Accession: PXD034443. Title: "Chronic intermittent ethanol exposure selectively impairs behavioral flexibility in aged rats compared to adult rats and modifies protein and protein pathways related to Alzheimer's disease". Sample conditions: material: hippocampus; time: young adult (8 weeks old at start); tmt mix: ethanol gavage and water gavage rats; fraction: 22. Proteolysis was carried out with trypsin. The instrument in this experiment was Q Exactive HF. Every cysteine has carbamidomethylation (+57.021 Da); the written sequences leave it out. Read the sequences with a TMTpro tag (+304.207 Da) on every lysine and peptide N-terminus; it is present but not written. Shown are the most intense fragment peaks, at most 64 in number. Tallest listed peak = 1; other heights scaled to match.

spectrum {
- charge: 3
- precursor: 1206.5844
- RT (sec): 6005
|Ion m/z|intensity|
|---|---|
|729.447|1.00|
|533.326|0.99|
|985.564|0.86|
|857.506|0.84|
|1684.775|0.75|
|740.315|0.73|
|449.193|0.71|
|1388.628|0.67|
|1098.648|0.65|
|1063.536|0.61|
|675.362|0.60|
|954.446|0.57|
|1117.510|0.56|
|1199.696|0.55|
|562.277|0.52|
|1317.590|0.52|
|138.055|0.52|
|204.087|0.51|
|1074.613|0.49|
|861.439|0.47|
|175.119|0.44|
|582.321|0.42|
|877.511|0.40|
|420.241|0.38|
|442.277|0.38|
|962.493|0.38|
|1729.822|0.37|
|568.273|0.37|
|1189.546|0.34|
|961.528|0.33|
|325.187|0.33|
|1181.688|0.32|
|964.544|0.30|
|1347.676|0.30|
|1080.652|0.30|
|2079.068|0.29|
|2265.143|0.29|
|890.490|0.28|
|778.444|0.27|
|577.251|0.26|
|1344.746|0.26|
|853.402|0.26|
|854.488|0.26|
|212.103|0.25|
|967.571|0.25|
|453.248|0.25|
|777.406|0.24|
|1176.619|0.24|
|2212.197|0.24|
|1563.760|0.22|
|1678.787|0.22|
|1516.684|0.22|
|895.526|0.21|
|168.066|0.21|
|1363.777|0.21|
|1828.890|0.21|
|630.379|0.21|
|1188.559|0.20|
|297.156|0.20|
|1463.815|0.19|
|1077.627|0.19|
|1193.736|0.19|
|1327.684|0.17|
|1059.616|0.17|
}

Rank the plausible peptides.
1) DIPVQQITYTMDTEDSEGNLTTWLICNR (99%)

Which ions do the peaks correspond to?
y1: 175.119
internal PVQ: 325.187
b1: 420.241
y3: 449.193
internal PVQQ: 453.248
b2: 533.326
y4: 562.277
b3: 630.379
y5: 675.362
b4: 729.447
b5: 857.506
y6: 861.439
y7: 962.493
b6: 985.564
y8: 1063.536
b7: 1098.648
y9: 1176.619
b8-H2O: 1181.688
b8: 1199.696
b9-H2O: 1344.746
y11: 1347.676
b10: 1463.815
y13: 1563.760
y14: 1678.787

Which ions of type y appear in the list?
y1, y3, y4, y5, y6, y7, y8, y9, y11, y13 and y14.

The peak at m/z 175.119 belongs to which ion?
m/z 175.119 = y1; the last residue (R), charge 1+.

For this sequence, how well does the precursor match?
Taking 1206.5856 as the calculated m/z, the error equals -1.0 ppm.

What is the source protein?
Sacsin (Sacs, D4A1D3), residues 2806 to 2833.